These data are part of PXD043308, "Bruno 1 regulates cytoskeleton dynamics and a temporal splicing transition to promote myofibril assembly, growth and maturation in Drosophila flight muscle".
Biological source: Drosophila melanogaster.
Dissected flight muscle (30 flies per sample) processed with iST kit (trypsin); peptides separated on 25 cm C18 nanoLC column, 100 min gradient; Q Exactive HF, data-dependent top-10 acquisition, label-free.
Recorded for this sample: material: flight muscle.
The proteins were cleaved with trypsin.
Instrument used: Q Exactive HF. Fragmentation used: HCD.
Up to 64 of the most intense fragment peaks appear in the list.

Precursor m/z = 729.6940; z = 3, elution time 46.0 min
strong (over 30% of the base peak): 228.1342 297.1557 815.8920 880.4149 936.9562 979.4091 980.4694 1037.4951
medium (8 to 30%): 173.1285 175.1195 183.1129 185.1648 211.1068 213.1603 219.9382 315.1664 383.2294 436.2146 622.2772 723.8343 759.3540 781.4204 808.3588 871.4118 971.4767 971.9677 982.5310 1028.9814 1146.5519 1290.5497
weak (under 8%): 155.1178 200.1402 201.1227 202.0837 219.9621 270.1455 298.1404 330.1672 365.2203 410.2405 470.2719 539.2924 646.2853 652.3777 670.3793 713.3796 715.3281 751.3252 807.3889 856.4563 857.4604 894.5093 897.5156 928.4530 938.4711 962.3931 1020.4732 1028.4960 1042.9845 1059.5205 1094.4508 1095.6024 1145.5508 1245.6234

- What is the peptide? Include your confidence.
  INSIELARPVDGNGEGESSSR [0.99]

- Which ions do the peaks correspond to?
  175.1195: y1 +R, 436.2146: y4 +SSS, 622.2772: y6 +GE, 751.3252: y7 +E, 979.4091: y10 +GNG, 1094.4508: y11 +D, 1290.5497: y13 +PV, 723.8343: y14(2+) +R, 759.3540: y15(2+) +A, 815.8920: y16(2+) +L, 880.4149: y17(2+) +E, 936.9562: y18(2+) +I, 980.4694: y19(2+) +S, 1037.4951: y20(2+) +N, 228.1342: b2 +IN, 315.1664: b3 +S, 670.3793: b6 +IEL, 897.5156: b8 +AR, 962.3931: y10-NH3, 715.3281: y14-NH3(2+), 807.3889: y16-NH3(2+), 871.4118: y17-H2O(2+), 928.4530: y18-NH3(2+), 971.4767: y19-H2O(2+), 971.9677: y19-NH3(2+), 1028.4960: y20-H2O(2+), 1028.9814: y20-NH3(2+), 211.1068: b2-NH3, 297.1557: b3-H2O, 298.1404: b3-NH3, 410.2405: b4-H2O, 200.1402: a2, 173.1285: internal SI-CO, 183.1129: internal SI-H2O, 201.1227: internal SI, 202.0837: internal NS, 330.1672: internal SIE, 470.2719: internal ELAR

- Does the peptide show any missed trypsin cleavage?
  There are none.

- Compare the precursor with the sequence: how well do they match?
  Expected m/z 729.6927; deviation +1.7 ppm.

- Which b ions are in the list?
  b2, b3, b6 and b8.

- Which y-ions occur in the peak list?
  y1, y4, y6, y7, y10, y11, y13, y14, y15, y16, y17, y18, y19 and y20.